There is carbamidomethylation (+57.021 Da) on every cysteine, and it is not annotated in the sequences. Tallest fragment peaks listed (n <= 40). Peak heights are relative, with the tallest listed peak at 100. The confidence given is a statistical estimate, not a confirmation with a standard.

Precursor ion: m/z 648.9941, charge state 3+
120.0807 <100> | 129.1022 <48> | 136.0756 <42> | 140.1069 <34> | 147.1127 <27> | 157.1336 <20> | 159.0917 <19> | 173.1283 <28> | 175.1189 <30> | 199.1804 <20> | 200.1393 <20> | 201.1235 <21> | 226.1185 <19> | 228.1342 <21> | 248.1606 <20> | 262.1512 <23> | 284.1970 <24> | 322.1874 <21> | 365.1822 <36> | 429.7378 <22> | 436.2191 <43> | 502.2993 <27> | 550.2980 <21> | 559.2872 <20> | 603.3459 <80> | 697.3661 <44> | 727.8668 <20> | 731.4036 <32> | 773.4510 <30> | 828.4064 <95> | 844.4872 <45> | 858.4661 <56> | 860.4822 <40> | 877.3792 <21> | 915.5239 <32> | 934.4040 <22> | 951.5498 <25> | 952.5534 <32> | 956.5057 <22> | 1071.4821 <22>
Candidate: K[Propionyl]DIHFMPCSGLTGANLK (more likely than not); K[Propionyl]DIHFMPCSGLTGANIK (less likely)
These differ only by I and L, which have the same mass.
Neutral mass: 1943.960 Da
Peak labels for the first candidate: 120.0807 (Imm-F); 828.4064 (b6); 603.3459 (y6); 129.1022 (y1-H2O); 697.3661 (b5); 860.4822 (y9); 773.4510 (y8); 502.2993 (y5); 147.1127 (y1); 550.2980 (b4); 559.2872 (y11^2+); 157.1336 (a1)

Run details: Species listed for the study: Escherichia coli and Homo sapiens. Proteolysis was carried out with trypsin. How were the spectra acquired? On Orbitrap Eclipse, using HCD.